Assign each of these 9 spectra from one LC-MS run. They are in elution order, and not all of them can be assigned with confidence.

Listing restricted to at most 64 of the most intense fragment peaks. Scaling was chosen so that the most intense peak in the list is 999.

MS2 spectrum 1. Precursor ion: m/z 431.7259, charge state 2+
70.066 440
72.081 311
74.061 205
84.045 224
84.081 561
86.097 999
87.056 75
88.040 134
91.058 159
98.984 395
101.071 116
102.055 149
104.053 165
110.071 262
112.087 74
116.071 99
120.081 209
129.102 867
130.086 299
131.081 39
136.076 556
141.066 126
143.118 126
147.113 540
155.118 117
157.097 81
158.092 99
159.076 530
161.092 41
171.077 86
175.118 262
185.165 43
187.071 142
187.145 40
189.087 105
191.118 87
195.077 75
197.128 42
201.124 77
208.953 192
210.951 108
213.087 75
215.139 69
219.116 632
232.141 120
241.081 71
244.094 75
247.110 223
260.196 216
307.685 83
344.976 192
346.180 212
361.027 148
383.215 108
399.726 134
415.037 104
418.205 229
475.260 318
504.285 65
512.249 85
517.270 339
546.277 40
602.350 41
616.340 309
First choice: M[Oxidation]VVVGEGR, 0.99
PTMs: oxidation on M1
Elemental formula: C35H63N11O12S
Share of listed intensity explained: 27%
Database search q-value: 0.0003
Order not fixed by the main ion series: M1-V2, G5-E6
What each peak is:
imm(V)	72.081
imm(E-H2O)	84.045
imm(E)	102.055
imm(M)	104.053
imm(R-NH3)	112.087
y1-NH3	158.092
y1	175.118
a2	219.116
y2	232.141
internal GEG	244.094
b2	247.110
b3	346.180
precursor-CH4SO++	399.726
y4	418.205
y5	517.270
y6	616.340

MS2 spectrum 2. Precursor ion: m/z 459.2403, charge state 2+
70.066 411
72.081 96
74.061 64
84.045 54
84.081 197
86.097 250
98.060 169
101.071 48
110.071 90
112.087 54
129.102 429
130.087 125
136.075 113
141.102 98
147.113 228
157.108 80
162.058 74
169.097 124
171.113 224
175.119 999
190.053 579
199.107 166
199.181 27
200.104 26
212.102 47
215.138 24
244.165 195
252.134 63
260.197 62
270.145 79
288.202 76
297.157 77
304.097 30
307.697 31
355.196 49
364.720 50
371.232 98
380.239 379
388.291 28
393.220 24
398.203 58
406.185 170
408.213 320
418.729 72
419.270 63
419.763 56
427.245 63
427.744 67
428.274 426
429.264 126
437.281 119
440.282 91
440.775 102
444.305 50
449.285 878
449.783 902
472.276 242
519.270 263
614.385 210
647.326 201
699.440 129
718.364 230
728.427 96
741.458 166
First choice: TPAQIAC[Carbamidomethyl]R picked at isotope +1, 0.75; alternatively [Acetyl]-M[Oxidation]NPEKLK, 0.15
The evidence is split between these peptides.
What each peak is (first sequence):
imm(P)	70.066
a1	74.061
imm(Q-NH3)	84.045
imm(L/I)	86.097
imm(Q)	101.071
imm(R-NH3)	112.087
y1-H2O	157.108
a2	171.113
y1	175.119
b2	199.107
b3-H2O	252.134
b3	270.145
internal PAQ	297.157
b4	398.203
y3	406.185
y7++	408.213
y4	519.270
y5	647.326
y6	718.364

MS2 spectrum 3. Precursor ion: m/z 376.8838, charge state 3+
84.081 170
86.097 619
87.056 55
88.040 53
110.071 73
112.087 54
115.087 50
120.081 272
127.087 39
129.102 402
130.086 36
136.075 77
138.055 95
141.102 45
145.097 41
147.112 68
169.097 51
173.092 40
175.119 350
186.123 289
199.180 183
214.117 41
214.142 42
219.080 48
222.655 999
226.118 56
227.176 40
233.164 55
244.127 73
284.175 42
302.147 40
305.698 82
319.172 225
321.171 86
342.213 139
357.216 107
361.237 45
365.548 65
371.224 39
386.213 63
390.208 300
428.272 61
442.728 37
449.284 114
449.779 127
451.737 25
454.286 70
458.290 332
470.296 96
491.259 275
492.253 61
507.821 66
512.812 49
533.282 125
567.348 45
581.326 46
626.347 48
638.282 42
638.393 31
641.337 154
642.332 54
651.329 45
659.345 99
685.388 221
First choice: LLKDPATAGSR, 0.99
PTMs: none
Elemental formula: C48H85N15O16
Share of listed intensity explained: 39%
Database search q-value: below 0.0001
Order not fixed by the main ion series: K3-D4, G9-S10
What each peak is:
imm(K-NH3)	84.081
imm(L/I)	86.097
imm(D)	88.040
imm(R-NH3)	112.087
y1	175.119
a2	199.180
internal ATA-H2O	226.118
b2	227.176
internal ATA	244.127
b5++	284.175
y3-NH3	302.147
y3	319.172
y7-H2O++	321.171
y4	390.208
y9-H2O++	442.728
y9++	451.737
b4	470.296
y5	491.259
b5	567.348
b6	638.393
y7-H2O	641.337
y7	659.345

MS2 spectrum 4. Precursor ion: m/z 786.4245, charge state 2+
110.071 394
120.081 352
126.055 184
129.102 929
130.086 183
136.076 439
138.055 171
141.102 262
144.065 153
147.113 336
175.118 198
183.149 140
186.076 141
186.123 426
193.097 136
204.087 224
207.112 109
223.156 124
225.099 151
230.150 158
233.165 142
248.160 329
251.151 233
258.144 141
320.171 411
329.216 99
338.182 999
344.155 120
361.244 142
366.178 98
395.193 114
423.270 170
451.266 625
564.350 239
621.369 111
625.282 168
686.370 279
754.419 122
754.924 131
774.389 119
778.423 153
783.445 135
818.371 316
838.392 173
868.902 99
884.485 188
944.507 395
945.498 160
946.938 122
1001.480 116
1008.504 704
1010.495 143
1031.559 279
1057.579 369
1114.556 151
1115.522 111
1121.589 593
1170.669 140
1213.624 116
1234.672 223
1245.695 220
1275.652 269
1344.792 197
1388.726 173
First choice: ISHLLGLNVTEM[Oxidation]TK, 0.99
PTMs: oxidation on M12
Elemental formula: C68H118N18O22S
Share of listed intensity explained: 49%
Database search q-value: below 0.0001
Order not fixed by the main ion series: I1-S2, N8-V9, T10-E11
What each peak is:
imm(H)	110.071
y1-H2O	129.102
y1-NH3	130.086
y1	147.113
y2-H2O	230.150
y2	248.160
b3-H2O	320.171
b3	338.182
y3	395.193
a4	423.270
b4	451.266
b5	564.350
b6	621.369
y5	625.282
y12++	686.370
y7	838.392
y9-CH4SO	944.507
y9	1008.504
y10	1121.589
y11-CH4SO	1170.669
y11	1234.672

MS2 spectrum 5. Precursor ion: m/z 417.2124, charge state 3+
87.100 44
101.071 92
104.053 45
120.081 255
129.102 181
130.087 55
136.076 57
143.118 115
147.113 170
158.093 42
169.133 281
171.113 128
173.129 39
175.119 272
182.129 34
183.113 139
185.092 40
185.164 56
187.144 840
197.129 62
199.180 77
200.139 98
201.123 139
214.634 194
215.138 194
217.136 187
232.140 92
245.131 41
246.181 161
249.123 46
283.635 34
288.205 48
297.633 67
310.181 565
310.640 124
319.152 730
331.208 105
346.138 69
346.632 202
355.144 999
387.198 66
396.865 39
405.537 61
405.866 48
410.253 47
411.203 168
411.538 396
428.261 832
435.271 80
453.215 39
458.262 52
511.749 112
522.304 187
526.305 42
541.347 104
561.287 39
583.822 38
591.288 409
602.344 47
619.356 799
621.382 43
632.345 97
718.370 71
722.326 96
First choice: WLKNM[Oxidation]EDIGK, 0.70; alternatively anything else, 0.30
What each peak is:
imm(M)	104.053
y1-H2O	129.102
y1-NH3	130.087
y1	147.113
b3++	214.634
b3-H2O	410.253
precursor-H2O+++	411.203
precursor-NH3+++	411.538
b3	428.261
y5	561.287

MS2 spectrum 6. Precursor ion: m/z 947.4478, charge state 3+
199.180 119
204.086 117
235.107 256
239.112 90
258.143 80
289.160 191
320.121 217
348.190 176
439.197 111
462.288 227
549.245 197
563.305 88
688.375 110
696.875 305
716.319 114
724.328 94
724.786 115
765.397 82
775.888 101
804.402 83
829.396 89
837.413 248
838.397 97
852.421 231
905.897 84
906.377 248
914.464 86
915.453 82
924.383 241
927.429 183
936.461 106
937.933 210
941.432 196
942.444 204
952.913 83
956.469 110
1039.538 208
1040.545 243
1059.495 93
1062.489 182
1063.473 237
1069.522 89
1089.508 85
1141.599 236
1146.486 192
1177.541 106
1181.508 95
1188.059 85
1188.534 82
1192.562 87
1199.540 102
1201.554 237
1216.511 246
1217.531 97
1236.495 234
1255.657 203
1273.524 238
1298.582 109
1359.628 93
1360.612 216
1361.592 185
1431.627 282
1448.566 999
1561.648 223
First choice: GDFFKEIVNTKLPDSQDNQDNQC[Carbamidomethyl]K, 0.90
PTMs: carbamidomethylation on C23
Elemental formula: C120H186N34O44S
Share of listed intensity explained: 30%
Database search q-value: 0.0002
Order not fixed by the main ion series: G1-F3, F4-E6, N9-K11, P13-D14, S15-D17, N18-D20, N21-K24
What each peak is:
b3	320.121
y4	549.245
b12-NH3++	688.375
b12++	696.875
b6	724.328
y12++	724.786
b7	837.413
y7	906.377
precursor-H2O+++	941.432
y16++	952.913
y10	1236.495
y12	1448.566
y13	1561.648

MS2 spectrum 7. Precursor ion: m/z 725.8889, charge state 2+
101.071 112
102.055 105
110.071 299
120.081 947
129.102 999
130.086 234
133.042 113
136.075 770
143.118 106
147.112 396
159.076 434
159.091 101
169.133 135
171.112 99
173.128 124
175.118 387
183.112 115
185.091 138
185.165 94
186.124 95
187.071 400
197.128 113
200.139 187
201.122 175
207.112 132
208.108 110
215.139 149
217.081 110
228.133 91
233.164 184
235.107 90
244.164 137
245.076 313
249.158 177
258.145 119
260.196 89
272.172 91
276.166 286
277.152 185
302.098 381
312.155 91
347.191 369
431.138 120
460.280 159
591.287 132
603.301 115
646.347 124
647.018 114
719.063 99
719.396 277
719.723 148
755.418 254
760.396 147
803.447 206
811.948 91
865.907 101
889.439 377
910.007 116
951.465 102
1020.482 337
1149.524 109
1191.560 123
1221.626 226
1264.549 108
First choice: TKGDFVLVGDLMR, 0.90
PTMs: none
Elemental formula: C64H107N17O19S
Share of listed intensity explained: 14%
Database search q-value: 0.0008
Protein's organism: Nasonia vitripennis
Order not fixed by the main ion series: T1-K2, G3-V6, L7-V8, G9-M12
What each peak is:
imm(F)	120.081
y1	175.118
y5	591.287
y7	803.447
y11	1221.626
Probably mixed in: DADEMENWIAEK, 2+, precursor 725.81. Ions: y1 147.112, b2 187.071, b3 302.098, y3 347.191, b4 431.138, y4 460.280, y6 760.396, y7 889.439, y8 1020.482, y9 1149.524, y10 1264.549

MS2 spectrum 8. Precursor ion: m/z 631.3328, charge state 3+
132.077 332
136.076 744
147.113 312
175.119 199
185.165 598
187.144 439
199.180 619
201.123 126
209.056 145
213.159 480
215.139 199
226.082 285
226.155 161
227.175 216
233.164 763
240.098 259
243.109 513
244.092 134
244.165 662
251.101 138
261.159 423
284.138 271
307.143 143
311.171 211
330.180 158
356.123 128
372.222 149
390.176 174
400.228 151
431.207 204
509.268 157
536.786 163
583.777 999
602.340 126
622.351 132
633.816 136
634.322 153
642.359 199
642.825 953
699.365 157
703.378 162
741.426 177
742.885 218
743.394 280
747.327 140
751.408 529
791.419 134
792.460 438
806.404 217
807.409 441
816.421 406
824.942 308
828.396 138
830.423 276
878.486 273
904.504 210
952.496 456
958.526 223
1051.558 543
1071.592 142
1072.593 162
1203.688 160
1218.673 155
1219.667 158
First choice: FLFSLPDGHHVEIGPAR, 0.99
PTMs: none
Elemental formula: C88H130N24O23
Share of listed intensity explained: 26%
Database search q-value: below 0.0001
Order not fixed by the main ion series: F1-L2, P6-D7, G8-H9, E12-I13, G14-A16
What each peak is:
y1	175.119
a2	233.164
b2	261.159
y4	400.228
y10++	536.786
y12-H2O++	633.816
y12-NH3++	634.322
y6	642.359
y12++	642.825
y13++	699.365
y7	741.426
y14++	742.885
y15-H2O++	807.409
y15++	816.421
y8	878.486

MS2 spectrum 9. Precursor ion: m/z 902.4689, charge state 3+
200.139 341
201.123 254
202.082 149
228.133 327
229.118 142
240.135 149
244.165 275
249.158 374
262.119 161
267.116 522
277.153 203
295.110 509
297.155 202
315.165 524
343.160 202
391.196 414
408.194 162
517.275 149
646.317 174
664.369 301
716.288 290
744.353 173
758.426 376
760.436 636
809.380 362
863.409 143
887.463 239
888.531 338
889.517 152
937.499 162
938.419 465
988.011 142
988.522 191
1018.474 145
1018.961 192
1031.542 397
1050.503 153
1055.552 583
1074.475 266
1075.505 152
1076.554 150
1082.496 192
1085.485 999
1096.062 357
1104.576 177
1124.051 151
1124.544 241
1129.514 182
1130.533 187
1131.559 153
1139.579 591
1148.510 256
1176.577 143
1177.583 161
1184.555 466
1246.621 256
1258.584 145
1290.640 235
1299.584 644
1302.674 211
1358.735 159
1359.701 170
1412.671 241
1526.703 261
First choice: ISNLSESTTDADLEELVKPFGAIQK, 0.90
PTMs: none
Elemental formula: C118H193N29O43
Share of listed intensity explained: 22%
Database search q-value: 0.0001
Protein's organism: Nasonia vitripennis
Order not fixed by the main ion series: I1-S2, S7-T8, T9-V17, P19-G21, A22-K25
What each peak is:
b2	201.123
b3-H2O	297.155
b3	315.165
y7	760.436
y8	888.531
y17++	937.499
y19++	1031.542
y20++	1096.062
b21++	1124.051
b21++ isotope	1124.544
y21++	1139.579
Probably mixed in: LYNLDVFEYEVNER, 2+, precursor 901.93. Ions: b2 277.153, b3 391.196, y4 517.275, y5 646.317, y6 809.380, y7 938.419, y8 1085.485, y9 1184.555, y10 1299.584, y11 1412.671

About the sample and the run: The sample comes from Nasonia vitripennis. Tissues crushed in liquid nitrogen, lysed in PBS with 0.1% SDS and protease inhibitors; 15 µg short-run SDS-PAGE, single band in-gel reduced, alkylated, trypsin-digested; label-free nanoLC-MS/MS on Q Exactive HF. Digestion was done with trypsin. Mass spectrometer used: Q Exactive HF.